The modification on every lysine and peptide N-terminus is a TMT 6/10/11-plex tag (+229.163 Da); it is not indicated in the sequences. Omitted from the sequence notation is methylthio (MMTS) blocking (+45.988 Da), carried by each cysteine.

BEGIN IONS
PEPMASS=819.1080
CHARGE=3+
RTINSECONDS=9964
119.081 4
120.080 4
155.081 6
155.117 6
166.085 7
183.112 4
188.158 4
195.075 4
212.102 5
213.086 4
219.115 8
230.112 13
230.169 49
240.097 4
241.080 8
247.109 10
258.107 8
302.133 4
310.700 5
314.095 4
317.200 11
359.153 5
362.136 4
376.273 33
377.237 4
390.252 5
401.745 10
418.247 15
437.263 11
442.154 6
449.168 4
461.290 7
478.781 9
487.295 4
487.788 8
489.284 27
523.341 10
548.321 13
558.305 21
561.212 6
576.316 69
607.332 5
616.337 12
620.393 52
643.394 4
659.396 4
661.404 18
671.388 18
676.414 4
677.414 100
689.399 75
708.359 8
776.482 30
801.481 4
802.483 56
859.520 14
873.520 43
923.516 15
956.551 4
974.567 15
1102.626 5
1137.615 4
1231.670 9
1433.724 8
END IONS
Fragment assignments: 677.414 (y4), 689.399 (b5), 576.316 (b4), 802.483 (b6), 620.393 (y3), 230.169 (whole tag), 873.520 (b7), 376.273 (y1), 776.482 (y5), 489.284 (b3), 558.305 (b4-H2O), 661.404 (a5), 671.388 (b5-H2O), 974.567 (b8), 418.247 (b2), 923.516 (y6), 859.520 (y6-CH4SO), 230.112 (TQ internal), 548.321 (a4), 317.200 (b1), 523.341 (y2), 247.109 (VM[+15.9949] internal), 1231.670 (b10), 1433.724 (b12), 258.107 (QE internal), 219.115 (VM[+15.9949]-CO internal), 461.290 (a3), 155.081 (GP internal), 390.252 (a2), 1102.626 (b9), 310.700 (y3++), 359.153 (TQE internal), 212.102 (TQ-H2O internal), 240.097 (QE-H2O internal), 302.133 (SDV internal), 120.080 (imm(F)), 956.551 (b8-H2O), 449.168 (SDVM[+15.9949] internal), 362.136 (DVM[+15.9949] internal), 1137.615 (y8)
Possible peptides:
1) STASLLATQESDVM[+15.9949]VGPFK, confident
Explained intensity: 85%
Cleavages seen: 18 of 18
Observed mass: 2454.302 Da
Residues the ladder does not order: none

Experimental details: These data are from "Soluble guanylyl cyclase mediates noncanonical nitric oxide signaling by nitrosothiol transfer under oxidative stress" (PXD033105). Species listed for the study: Mus musculus and Rattus norvegicus. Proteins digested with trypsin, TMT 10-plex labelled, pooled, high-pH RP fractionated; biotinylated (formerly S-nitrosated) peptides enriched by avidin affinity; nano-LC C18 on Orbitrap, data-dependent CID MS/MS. Enzyme: trypsin. Which instrument? Q Exactive HF.